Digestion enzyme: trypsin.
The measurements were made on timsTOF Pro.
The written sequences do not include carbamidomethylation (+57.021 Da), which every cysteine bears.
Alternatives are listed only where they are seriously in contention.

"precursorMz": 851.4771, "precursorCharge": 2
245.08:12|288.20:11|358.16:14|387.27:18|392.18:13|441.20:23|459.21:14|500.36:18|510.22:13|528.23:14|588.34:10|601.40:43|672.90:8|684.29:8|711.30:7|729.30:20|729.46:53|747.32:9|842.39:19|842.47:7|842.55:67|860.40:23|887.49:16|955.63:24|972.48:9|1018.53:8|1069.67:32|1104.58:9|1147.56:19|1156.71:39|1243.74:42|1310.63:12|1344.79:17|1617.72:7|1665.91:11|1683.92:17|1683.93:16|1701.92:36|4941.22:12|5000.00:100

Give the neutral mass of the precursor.
First m/z − 1.00728, then × 2: 1700.940 Da.

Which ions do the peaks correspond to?
y2 +LR = 288.20, y3 +V = 387.27, y4 +L = 500.36, y5 +T = 601.40, y6 +Q = 729.46, y7 +L = 842.55, y8 +L = 955.63, y9 +N = 1069.67, y10 +S = 1156.71, y11 +S = 1243.74, y12 +T = 1344.79, y12^2 = 672.90, b2 +ED = 245.08, b3 +L = 358.16, b4 +T = 459.21, b7 +SSN = 747.32, b8 +L = 860.40, b4-18 = 441.20, b5-18 = 528.23, b7-18 = 729.30, b8-18 = 842.39, p-18^2 = 842.47

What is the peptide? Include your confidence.
EDLTSSNLLQTLVLR
Assignment confidence: firm, 99%
Also possible: -

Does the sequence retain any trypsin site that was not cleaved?
No missed cleavages.